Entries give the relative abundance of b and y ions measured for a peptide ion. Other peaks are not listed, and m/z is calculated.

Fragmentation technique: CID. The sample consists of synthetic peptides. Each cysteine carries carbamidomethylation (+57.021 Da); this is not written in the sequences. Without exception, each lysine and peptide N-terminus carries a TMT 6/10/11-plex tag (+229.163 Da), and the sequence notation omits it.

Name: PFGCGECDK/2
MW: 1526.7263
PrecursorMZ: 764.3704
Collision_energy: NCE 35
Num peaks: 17
376.28 80 y1+
474.29 13 b2+
491.30 7 y2+
499.22 1 y6++
531.31 7 b3+
601.26 2 y8++
651.33 24 y3+
691.34 18 b4+
748.36 20 b5+
780.38 4 y4+
837.40 18 y5+
877.41 23 b6+
997.43 13 y6+
1037.44 5 b7+
1054.45 26 y7+
1152.47 100 b8+
1201.52 8 y8+

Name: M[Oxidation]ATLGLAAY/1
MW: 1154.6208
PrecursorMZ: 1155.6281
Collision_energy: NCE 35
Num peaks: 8
377.21 3 b1+
448.24 3 b2+
549.29 8 b3+
662.37 18 b4+
719.40 19 b5+
832.48 59 b6+
903.52 88 b7+
974.55 100 b8+

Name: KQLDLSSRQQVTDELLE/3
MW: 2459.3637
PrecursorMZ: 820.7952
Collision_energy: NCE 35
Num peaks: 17
261.14 4 y2+
358.25 2 b2++
414.79 2 b3++
472.30 23 b4++
572.36 4 b6++
693.93 4 b8++
719.35 4 y6+
757.96 2 b9++
821.99 2 b10++
871.52 11 b11++
922.04 8 b12++
943.60 6 b4+
979.56 17 b13++
1044.08 68 b14++
1100.62 100 b15++
1157.16 11 b16++
1517.78 4 y13+

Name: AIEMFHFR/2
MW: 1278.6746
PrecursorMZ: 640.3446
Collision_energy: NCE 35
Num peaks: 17
301.21 34 b1+
322.19 12 y2+
414.29 28 b2+
433.70 1 y6++
459.25 14 y3+
479.75 91 b6++
490.24 4 y7++
543.33 75 b3+
553.29 29 b7++
606.31 21 y4+
674.37 38 b4+
737.36 79 y5+
821.44 100 b5+
866.40 47 y6+
958.50 45 b6+
979.48 45 y7+
1105.57 37 b7+

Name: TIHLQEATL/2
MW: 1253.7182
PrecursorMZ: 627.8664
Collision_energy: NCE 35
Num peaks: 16
233.15 1 y2+
411.76 10 b5++
433.23 1 y4+
444.30 4 b2+
462.76 5 y8++
476.28 53 b6++
511.80 100 b7++
561.29 2 y5+
562.32 25 b8++
581.36 14 b3+
674.37 1 y6+
694.44 16 b4+
811.43 2 y7+
822.50 13 b5+
951.55 4 b6+
1022.58 2 b7+

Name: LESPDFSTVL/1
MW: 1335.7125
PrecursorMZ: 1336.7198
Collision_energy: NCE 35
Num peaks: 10
472.30 22 b2+
559.33 26 b3+
656.38 1 b4+
771.41 100 b5+
778.40 3 y7+
865.43 2 y8+
918.48 33 b6+
1005.51 31 b7+
1106.56 44 b8+
1205.63 86 b9+